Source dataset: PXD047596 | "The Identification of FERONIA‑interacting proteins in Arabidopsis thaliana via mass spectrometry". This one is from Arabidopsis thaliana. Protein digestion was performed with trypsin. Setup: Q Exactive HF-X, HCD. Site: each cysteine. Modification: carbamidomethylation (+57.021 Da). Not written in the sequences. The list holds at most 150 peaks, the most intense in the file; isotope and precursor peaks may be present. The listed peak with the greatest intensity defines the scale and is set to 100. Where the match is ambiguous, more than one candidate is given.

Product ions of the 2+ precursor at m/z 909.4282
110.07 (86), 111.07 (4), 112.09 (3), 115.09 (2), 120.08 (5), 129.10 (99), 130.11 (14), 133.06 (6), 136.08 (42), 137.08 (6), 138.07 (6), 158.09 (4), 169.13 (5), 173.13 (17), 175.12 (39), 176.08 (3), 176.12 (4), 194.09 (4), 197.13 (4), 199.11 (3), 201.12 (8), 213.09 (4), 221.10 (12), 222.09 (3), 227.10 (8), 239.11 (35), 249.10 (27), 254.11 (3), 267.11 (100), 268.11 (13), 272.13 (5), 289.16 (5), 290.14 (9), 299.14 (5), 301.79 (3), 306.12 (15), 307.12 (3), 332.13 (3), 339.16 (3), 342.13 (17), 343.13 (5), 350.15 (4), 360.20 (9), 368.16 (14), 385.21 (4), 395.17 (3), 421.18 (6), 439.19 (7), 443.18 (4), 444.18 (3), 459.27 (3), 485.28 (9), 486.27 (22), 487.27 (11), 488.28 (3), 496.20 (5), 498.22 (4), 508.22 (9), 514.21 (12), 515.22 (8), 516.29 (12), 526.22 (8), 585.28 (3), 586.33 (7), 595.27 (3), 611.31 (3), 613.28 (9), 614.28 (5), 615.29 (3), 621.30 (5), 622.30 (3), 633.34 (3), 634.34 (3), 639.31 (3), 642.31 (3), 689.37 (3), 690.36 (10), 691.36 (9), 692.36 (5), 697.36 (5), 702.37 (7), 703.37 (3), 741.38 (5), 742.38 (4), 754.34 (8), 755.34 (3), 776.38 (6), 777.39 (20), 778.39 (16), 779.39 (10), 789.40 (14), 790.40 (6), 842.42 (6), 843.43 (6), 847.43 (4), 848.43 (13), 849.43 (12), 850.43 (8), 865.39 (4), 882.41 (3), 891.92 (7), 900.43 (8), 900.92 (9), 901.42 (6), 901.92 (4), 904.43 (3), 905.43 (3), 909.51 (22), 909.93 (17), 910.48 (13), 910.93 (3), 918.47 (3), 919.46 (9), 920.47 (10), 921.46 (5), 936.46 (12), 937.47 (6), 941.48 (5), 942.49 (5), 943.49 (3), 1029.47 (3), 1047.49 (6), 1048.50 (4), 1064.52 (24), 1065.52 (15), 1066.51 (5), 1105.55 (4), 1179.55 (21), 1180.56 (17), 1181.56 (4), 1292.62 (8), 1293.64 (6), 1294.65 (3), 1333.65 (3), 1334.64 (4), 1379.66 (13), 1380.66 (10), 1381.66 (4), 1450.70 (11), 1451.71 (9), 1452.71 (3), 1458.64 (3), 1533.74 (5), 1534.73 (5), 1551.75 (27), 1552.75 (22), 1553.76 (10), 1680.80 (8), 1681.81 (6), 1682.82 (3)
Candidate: HETASIDQFSWGVANR
Match confidence: confident, 99%
Mods: none
Formula: C79H116N24O26
Explained intensity: 53%
Bonds covered: 15 of 15
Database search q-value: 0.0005
Precursor neutral mass: 1816.842 Da
Order not shown by the fragments: none
Marked peaks: imm H at 110.07, imm H isotope at 111.07, imm R-NH3 at 112.09, imm F at 120.08, y1-NH3 at 158.09, int(SI-CO) at 173.13, y1 at 175.12, y1 isotope at 176.12, int(SI) at 201.12, a2 at 239.11, b2-H2O at 249.10, b2 at 267.11, b2 isotope at 268.11, y2-NH3 at 272.13, y2 at 289.16, b3-H2O at 350.15, y3 at 360.20, b3 at 368.16, b4-H2O at 421.18, b4 at 439.19, y4 at 459.27, b5-H2O at 508.22, y5 at 516.29, b5 at 526.22, a6 at 611.31, b6-H2O at 621.30, b6-H2O isotope at 622.30, b6 at 639.31, y6 at 702.37, y6 isotope at 703.37, b7 at 754.34, b7 isotope at 755.34, y14++ at 776.38, y7 at 789.40, y7 isotope at 790.40, b8 at 882.41, precursor-H2O++ at 900.43, precursor-H2O++ isotope at 900.92, precursor-H2O++ 2nd isotope at 901.42, precursor-H2O++ 3rd isotope at 901.92, y8-H2O at 918.47, y8 at 936.46, y8 isotope at 937.47, b9 at 1029.47, y9-NH3 at 1047.49, y9-NH3 isotope at 1048.50, y9 at 1064.52, y9 isotope at 1065.52, y10 at 1179.55, y10 isotope at 1180.56, y10 2nd isotope at 1181.56, y11 at 1292.62, y12 at 1379.66, y12 isotope at 1380.66, y12 2nd isotope at 1381.66, y13 at 1450.70, y13 isotope at 1451.71, y13 2nd isotope at 1452.71, b13 at 1458.64, y14-H2O at 1533.74, y14-NH3 at 1534.73, y14 at 1551.75, y14 isotope at 1552.75, y14 2nd isotope at 1553.76, y15 at 1680.80, y15 isotope at 1681.81, y15 2nd isotope at 1682.82